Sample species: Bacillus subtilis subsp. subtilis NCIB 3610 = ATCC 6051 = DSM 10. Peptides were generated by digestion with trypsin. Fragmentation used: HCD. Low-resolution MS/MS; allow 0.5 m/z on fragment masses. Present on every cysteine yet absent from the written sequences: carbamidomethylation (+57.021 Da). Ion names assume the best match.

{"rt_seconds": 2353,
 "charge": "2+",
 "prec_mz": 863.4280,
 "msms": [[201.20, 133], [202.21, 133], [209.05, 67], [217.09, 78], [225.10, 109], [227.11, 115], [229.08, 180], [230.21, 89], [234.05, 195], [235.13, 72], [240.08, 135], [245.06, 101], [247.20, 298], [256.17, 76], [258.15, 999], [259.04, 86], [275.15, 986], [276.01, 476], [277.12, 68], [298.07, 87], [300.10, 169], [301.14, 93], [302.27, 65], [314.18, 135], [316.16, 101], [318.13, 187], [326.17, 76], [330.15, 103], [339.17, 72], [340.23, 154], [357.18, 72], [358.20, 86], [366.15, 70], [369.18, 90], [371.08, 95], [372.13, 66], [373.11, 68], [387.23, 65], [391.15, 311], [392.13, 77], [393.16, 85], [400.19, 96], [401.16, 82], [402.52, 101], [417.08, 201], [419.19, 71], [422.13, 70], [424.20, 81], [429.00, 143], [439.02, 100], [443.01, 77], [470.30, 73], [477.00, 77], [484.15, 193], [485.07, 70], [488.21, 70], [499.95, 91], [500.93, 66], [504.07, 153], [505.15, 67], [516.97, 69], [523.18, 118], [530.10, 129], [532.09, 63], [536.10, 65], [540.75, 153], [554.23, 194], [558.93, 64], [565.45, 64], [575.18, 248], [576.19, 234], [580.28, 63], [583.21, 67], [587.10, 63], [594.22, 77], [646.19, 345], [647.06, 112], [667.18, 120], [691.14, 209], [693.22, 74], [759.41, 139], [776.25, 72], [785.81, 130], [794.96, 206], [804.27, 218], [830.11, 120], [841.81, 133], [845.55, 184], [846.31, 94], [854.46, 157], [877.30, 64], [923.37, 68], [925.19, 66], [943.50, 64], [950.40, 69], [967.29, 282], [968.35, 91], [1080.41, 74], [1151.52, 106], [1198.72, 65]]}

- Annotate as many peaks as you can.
  m/z 391.15: y3 +DEK
m/z 504.07: y4 +L
m/z 575.18: y5 +A
m/z 646.19: y6 +A
m/z 759.41: y7 +I
m/z 794.96: y14++
m/z 275.15: b2 +HH
m/z 477.00: b4 +SD
m/z 691.14: b6 +VD
m/z 804.27: b7 +I
m/z 967.29: b8 +Y
m/z 1080.41: b9 +I
m/z 1151.52: b10 +A
m/z 373.11: y3-H2O
m/z 776.25: a7
m/z 854.46: precursor-H2O++
m/z 392.13: y3 iso1
m/z 505.15: y4 iso1
m/z 647.06: y6 iso1
m/z 968.35: b8 iso1

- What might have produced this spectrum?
  HHSDVDIYIAALDEK
ID confidence: 0.99

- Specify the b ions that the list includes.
  b2, b4, b6, b7, b8, b9 and b10.